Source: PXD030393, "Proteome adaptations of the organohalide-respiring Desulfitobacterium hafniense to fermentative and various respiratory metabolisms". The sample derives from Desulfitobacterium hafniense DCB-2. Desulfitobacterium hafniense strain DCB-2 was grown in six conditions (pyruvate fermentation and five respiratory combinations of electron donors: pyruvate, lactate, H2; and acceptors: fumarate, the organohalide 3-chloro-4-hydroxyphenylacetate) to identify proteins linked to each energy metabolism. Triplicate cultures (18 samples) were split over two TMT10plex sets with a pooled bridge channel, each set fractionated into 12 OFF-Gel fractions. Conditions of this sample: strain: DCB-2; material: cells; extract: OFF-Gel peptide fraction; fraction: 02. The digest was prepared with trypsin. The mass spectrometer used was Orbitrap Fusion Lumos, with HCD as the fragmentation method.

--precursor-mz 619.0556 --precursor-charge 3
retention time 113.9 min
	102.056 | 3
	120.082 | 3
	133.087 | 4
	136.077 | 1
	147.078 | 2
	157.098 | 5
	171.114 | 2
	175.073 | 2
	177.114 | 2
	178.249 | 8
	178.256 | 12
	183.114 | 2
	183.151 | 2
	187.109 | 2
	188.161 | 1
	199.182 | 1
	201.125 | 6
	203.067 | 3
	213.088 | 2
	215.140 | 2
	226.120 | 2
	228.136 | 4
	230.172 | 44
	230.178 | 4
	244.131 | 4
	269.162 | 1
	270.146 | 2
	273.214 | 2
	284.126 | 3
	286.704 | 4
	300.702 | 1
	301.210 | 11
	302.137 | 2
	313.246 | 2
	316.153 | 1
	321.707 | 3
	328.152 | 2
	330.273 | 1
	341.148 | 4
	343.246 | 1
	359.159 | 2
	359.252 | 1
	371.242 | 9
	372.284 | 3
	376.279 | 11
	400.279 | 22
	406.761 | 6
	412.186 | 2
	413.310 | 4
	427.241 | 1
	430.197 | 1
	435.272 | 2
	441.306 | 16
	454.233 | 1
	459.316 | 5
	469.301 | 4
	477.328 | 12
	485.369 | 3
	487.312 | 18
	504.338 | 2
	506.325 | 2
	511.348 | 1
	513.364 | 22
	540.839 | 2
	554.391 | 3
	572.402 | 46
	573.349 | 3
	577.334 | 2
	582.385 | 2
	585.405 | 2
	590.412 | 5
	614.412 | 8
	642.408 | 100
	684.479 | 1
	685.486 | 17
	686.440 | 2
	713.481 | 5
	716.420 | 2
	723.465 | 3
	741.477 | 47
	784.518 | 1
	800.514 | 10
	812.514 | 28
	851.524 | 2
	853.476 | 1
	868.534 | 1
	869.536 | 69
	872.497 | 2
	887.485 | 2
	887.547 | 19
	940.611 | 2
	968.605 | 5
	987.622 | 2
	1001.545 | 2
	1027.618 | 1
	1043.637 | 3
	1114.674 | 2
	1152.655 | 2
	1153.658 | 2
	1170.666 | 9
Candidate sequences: not identified